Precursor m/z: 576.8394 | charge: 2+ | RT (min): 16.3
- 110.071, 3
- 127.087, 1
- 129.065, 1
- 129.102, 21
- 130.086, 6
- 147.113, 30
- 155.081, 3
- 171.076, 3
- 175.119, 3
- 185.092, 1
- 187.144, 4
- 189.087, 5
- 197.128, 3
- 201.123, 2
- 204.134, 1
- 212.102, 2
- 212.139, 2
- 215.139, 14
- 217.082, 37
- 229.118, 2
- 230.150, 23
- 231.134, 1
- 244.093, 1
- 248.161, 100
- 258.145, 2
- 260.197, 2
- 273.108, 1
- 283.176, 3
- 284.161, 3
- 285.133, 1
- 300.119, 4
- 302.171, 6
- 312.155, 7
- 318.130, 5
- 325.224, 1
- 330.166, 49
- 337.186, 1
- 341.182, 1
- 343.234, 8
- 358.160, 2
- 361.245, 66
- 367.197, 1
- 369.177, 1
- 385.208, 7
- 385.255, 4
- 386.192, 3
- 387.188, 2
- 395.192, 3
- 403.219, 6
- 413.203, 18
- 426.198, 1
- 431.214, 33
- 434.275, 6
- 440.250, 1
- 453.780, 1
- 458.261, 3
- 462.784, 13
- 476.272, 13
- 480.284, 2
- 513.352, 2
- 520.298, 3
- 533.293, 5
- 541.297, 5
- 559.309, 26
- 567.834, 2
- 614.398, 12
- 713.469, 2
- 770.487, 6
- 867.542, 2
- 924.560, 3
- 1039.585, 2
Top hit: LDGPGVTKPLR
Posterior probability: 0.90
PTMs: none; Formula: C51H89N15O15; Calculated monoisotopic mass: 1151.6663 Da; Explained intensity: 11%; Order not shown by the fragments: P9-L10
Matched peaks: 175.119 -> y1, 201.123 -> a2, 229.118 -> b2, 258.145 -> a3, 385.255 -> y3, 434.275 -> y8^2, 453.780 -> y9-H2O^2, 462.784 -> y9^2, 513.352 -> y4, 520.298 -> y10^2, 567.834 -> p-H2O^2, 614.398 -> y5, 713.469 -> y6, 770.487 -> y7, 867.542 -> y8, 924.560 -> y9, 1039.585 -> y10

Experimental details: The proteins had been digested by trypsin. Measured on Q Exactive.